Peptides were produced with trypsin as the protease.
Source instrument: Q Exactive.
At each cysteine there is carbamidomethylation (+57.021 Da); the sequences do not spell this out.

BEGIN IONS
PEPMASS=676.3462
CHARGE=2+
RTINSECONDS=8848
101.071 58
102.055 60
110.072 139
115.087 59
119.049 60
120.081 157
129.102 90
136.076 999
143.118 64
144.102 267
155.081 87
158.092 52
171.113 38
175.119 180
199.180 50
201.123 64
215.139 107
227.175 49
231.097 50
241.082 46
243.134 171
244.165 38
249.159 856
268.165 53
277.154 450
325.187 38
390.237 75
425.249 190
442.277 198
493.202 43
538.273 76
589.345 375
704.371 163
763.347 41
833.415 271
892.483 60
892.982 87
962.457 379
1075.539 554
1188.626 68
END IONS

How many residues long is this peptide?
The peptide is 11 residues long.

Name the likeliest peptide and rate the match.
YLLEEDFPGIR 99%

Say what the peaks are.
y1: 175.119
y4: 442.277
y5: 589.345
y6: 704.371
y7: 833.415
y8: 962.457
y9: 1075.539
y9^2: 538.273
y10: 1188.626
b2: 277.154
b3: 390.237
b6: 763.347
y1-17: 158.092
y4-17: 425.249
a2: 249.159
int GI-28: 143.118
int PG: 155.081
int GI: 171.113
int LL-28: 199.180
int LE-28: 215.139
int LL: 227.175
int LE: 243.134
int PGI: 268.165
imm. E: 102.055
imm. F: 120.081
imm. Y: 136.076

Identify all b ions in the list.
b2, b3 and b6.

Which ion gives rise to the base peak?
The signal at m/z 136.076 corresponds to imm. Y, namely the immonium ion of tyrosine.